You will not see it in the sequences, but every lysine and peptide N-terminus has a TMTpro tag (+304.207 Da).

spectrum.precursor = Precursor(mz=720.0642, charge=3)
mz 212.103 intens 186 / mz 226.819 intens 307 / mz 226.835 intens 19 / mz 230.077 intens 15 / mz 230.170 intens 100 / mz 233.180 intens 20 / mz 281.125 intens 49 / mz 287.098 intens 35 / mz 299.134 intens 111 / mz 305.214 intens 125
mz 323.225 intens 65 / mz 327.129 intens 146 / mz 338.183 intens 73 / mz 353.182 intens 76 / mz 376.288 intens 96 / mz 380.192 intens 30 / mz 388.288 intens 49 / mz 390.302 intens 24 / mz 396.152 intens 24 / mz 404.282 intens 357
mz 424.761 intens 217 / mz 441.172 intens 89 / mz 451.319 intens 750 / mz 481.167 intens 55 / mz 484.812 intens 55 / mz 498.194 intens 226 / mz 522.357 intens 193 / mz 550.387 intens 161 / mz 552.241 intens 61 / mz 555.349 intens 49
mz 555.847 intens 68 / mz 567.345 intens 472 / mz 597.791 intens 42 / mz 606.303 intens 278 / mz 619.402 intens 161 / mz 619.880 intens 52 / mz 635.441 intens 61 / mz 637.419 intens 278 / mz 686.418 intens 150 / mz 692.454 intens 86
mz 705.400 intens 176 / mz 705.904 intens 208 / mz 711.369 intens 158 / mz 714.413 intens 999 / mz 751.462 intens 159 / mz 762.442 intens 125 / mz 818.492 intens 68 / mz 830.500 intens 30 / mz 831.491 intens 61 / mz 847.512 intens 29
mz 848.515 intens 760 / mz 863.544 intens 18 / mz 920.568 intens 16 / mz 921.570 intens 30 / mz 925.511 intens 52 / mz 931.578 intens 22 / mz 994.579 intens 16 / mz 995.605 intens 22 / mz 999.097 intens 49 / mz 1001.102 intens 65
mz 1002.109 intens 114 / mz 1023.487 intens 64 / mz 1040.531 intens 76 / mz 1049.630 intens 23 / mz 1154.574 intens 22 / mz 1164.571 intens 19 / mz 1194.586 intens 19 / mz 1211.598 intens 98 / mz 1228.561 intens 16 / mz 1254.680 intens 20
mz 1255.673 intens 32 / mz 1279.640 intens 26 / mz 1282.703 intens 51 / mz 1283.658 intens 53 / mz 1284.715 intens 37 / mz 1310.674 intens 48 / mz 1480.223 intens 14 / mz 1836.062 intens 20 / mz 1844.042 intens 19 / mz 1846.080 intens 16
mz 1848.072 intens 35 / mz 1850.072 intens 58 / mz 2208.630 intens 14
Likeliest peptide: VYFPNDNGVPNSVK (99%)
PTMs: only the fixed ones
Chemical formula: C86[13C]14H154N20[15N]4O28
Matched intensity: 63%
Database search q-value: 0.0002
Source protein: N-acetyltransferase domain-containing protein (Bd0206, Q6MR88)
Position in protein: 119-132
Taxon: Bdellovibrio bacteriovorus
Measured neutral mass: 2157.171 Da
Identified fragments:
451.319,y1
550.387,y2
637.419,y3
751.462,y4
848.515,y5
424.761,y5^2+
404.282,b1
567.345,b2
714.413,b3
925.511,b5
1040.531,b6
1154.574,b7
1211.598,b8
1310.674,b9
619.402,y3-18
830.500,y5-18
831.491,y5-17
376.288,a1
686.418,a3
212.103,internal PN
230.077,internal ND
281.125,internal PNS-18
287.098,internal DNG
299.134,internal PNS
327.129,internal PND
441.172,internal PNDN
498.194,internal PNDNG
305.214,cleaved tag

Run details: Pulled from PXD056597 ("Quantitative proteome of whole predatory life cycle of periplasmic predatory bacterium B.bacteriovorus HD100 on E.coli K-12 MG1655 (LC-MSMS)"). The sample originates from Bdellovibrio bacteriovorus HD100. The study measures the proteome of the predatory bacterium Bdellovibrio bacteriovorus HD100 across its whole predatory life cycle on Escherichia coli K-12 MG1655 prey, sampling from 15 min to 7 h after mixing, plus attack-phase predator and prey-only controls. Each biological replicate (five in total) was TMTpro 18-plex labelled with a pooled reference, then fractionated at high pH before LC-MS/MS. Enzyme used for proteolysis: trypsin. Measurements were performed with Orbitrap Fusion Lumos as the instrument.